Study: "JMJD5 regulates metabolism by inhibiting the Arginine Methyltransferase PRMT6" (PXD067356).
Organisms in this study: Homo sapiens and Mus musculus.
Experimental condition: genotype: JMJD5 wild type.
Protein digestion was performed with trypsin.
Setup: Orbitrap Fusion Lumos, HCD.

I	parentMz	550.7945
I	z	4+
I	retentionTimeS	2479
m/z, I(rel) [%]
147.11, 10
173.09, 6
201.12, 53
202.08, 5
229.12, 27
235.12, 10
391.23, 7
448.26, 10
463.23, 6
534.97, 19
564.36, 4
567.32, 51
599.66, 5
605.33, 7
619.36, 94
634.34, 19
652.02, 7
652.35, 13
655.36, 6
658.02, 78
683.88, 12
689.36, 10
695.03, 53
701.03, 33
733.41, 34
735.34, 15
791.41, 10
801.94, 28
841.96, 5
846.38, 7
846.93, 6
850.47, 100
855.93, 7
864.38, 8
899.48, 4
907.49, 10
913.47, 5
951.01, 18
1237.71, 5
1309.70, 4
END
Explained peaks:
| m/z | ion |
|---|---|
| 147.11 | y1 |
| 391.23 | y3 |
| 448.26 | y4 |
| 1237.71 | y10 |
| 619.36 | y10(2+) |
| 683.88 | y11(2+) |
| 733.41 | y12(2+) |
| 801.94 | y13(2+) |
| 534.97 | y13(3+) |
| 850.47 | y14(2+) |
| 567.32 | y14(3+) |
| 907.49 | y15(2+) |
| 605.33 | y15(3+) |
| 951.01 | y16(2+) |
| 634.34 | y16(3+) |
| 658.02 | y17(3+) |
| 701.03 | y18(3+) |
| 229.12 | b2 |
| 735.34 | b7 |
| 841.96 | y14-17(2+) |
| 201.12 | a2 |
| 202.08 | int(SN) |
| 235.12 | int(PH) |
| 463.23 | int(PHVE) |
Proposed peptides: {"VEASNPHVEPRFLYLGPFK": "99%"}
PTMs: none | Formula: C104H154N26O27 | Calculated mass: 2199.1477 Da | Mass error: +0.6 ppm | Cleavages seen: 12 of 18 | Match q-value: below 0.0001 | Organism: Mus musculus | Precursor neutral mass: 2199.149 Da